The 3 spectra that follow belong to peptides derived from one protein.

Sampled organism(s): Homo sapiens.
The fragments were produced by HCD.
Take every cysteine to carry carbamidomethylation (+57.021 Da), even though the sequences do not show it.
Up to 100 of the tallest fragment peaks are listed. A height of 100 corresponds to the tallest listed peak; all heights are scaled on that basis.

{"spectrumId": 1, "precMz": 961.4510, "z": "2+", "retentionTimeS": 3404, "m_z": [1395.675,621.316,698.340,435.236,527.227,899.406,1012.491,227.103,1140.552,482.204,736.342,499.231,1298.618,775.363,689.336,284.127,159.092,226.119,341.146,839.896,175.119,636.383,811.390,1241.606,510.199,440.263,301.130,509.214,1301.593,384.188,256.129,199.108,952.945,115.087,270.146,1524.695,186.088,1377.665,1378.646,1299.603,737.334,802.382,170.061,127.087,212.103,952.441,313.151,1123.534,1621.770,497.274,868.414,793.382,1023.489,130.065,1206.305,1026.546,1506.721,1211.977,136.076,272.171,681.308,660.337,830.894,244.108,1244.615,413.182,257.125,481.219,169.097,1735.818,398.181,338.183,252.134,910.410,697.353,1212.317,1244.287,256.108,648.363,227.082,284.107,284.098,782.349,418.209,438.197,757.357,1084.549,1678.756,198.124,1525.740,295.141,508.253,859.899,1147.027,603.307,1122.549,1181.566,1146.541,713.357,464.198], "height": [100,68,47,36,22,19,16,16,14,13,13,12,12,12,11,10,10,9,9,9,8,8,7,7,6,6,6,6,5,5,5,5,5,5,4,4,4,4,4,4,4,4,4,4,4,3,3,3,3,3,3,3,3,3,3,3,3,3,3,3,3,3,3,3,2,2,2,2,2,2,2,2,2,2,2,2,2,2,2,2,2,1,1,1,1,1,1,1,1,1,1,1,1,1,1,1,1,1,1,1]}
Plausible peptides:
1) WGGPEPGTQLYDWPYR - 99%
Ion assignments: 175.119 is y1 +R | 338.183 is y2 +Y | 435.236 is y3 +P | 621.316 is y4 +W | 736.342 is y5 +D | 899.406 is y6 +Y | 1012.491 is y7 +L | 1140.552 is y8 +Q | 1241.606 is y9 +T | 1298.618 is y10 +G | 1395.675 is y11 +P | 698.340 is y11++ | 1621.770 is y13 +PE | 811.390 is y13++ | 839.896 is y14++ +G | 1735.818 is y15 +G | 868.414 is y15++ | 244.108 is b2 +WG | 301.130 is b3 +G | 398.181 is b4 +P | 527.227 is b5 +E | 681.308 is b7 +PG | 782.349 is b8 +T | 910.410 is b9 +Q | 1023.489 is b10 +L | 1301.593 is b12 +YD | 418.209 is y3-NH3 | 603.307 is y4-H2O | 1122.549 is y8-H2O | 1123.534 is y8-NH3 | 1377.665 is y11-H2O | 1378.646 is y11-NH3 | 689.336 is y11-H2O++ | 1506.721 is y12-H2O | 802.382 is y13-H2O++ | 830.894 is y14-H2O++ | 859.899 is y15-NH3++ | 509.214 is b5-H2O | 499.231 is a5 | 952.441 is prec-H2O++ | 952.945 is prec-NH3++ | 199.108 is internal-PE-CO | 212.103 is internal-GGP | 227.103 is internal-PE | 256.129 is internal-PGT | 284.127 is internal-GPE | 341.146 is internal-GGPE | 384.188 is internal-PGTQ | 497.274 is internal-PGTQL | 660.337 is internal-PGTQLY | 136.076 is imm. Y | 159.092 is imm. W

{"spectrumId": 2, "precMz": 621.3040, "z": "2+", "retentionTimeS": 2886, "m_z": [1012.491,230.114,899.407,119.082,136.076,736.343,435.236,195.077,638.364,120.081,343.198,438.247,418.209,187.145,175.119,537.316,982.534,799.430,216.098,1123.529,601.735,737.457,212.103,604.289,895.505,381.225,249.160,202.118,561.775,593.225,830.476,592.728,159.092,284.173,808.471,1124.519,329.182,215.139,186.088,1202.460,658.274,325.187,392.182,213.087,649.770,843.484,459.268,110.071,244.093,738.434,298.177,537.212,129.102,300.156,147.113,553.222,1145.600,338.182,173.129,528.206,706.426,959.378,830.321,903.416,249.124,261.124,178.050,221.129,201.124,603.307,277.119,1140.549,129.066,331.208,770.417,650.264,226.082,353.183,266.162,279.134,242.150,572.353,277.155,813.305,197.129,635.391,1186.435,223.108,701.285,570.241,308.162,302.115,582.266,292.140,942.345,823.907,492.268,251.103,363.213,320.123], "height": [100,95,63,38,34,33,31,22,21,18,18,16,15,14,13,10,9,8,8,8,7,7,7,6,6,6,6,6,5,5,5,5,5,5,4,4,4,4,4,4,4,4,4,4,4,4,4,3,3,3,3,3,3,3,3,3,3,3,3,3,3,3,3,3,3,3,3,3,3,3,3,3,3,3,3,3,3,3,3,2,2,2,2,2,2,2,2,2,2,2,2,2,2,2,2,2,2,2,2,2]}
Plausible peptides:
1) TQLYDWPYR - 99%
Ion assignments: 175.119 is y1 +R | 338.182 is y2 +Y | 435.236 is y3 +P | 736.343 is y5 +DW | 899.407 is y6 +Y | 1012.491 is y7 +L | 1140.549 is y8 +Q | 230.114 is b2 +TQ | 343.198 is b3 +L | 418.209 is y3-NH3 | 603.307 is y4-H2O | 604.289 is y4-NH3 | 1123.529 is y8-NH3 | 561.775 is y8-H2O++ | 212.103 is b2-H2O | 213.087 is b2-NH3 | 325.187 is b3-H2O | 202.118 is a2 | 242.150 is internal-QL | 249.160 is internal-LY-CO | 261.124 is internal-PY | 277.155 is internal-LY | 302.115 is internal-DW | 392.182 is internal-LYD | 136.076 is imm. Y | 159.092 is imm. W

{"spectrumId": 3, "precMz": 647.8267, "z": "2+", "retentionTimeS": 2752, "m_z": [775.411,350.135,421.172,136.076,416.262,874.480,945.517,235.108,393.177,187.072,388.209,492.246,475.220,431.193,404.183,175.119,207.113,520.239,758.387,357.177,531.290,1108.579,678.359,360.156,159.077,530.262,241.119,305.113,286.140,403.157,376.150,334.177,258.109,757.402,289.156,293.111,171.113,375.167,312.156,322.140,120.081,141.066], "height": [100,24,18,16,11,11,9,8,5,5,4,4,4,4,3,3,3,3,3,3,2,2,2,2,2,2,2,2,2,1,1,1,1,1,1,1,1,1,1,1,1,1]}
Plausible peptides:
1) GEYAVPFDAVAR - 99%
Ion assignments: 175.119 is y1 +R | 416.262 is y4 +AVA | 531.290 is y5 +D | 678.359 is y6 +F | 775.411 is y7 +P | 388.209 is y7++ | 874.480 is y8 +V | 945.517 is y9 +A | 1108.579 is y10 +Y | 187.072 is b2 +GE | 350.135 is b3 +Y | 421.172 is b4 +A | 520.239 is b5 +V | 757.402 is y7-H2O | 758.387 is y7-NH3 | 159.077 is a2 | 322.140 is a3 | 393.177 is a4 | 492.246 is a5 | 171.113 is internal-AV | 207.113 is internal-YA-CO | 235.108 is internal-YA | 286.140 is internal-DAV | 293.111 is internal-EY | 334.177 is internal-YAV | 357.177 is internal-DAVA | 360.156 is internal-PFD | 431.193 is internal-PFDA | 530.262 is internal-PFDAV | 120.081 is imm. F | 136.076 is imm. Y

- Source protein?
  Docking protein 2 (DOK2, O60496).

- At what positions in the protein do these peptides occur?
  WGGPEPGTQLYDWPYR (182-197), TQLYDWPYR (189-197), GEYAVPFDAVAR (297-308).

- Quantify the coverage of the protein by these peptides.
  28 out of 412 residues (7%).